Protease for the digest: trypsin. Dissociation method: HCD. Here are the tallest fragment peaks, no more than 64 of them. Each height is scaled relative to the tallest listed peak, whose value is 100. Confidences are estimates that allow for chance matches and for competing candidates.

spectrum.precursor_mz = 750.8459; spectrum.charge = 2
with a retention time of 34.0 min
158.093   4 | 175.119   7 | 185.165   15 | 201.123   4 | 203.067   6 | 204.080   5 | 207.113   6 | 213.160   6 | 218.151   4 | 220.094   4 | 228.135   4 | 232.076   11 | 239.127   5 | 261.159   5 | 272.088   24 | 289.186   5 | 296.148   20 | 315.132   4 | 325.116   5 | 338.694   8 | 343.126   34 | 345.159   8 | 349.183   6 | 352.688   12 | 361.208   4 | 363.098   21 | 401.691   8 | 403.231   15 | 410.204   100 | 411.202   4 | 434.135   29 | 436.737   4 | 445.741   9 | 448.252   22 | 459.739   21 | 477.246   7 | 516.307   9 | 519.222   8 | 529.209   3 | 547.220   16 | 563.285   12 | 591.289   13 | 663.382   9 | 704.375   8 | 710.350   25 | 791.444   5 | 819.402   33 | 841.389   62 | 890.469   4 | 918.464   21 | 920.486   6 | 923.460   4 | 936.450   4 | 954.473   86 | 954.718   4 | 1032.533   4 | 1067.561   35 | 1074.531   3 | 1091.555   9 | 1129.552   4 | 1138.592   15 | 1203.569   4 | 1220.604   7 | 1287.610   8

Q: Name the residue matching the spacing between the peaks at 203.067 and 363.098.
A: The interval measures 160.031 and matches cysteine (C) with carbamidomethylation, residue mass 160.031.

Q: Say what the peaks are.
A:
175.119 → y1
349.183 → y3
448.252 → y4
563.285 → y5
710.350 → y6
841.389 → y7
954.473 → y8
1067.561 → y9
1138.592 → y10
203.067 → b2
363.098 → b3
434.135 → b4
547.220 → b5
158.093 → y1-NH3
529.209 → b5-H2O
519.222 → a5
204.080 → internal-C(+57.02)A-CO
232.076 → internal-C(+57.02)A
345.159 → internal-C(+57.02)AI

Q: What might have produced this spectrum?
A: SDC(+57.02)AIIMFDVSSR (99%)

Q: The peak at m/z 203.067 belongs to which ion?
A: Assignment for m/z 203.067: b2, i.e. the first 2 residues (SD), charge 1+.

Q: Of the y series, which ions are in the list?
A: y1, y3, y4, y5, y6, y7, y8, y9 and y10.

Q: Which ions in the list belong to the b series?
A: b2, b3, b4 and b5.

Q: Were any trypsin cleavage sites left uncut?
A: Zero.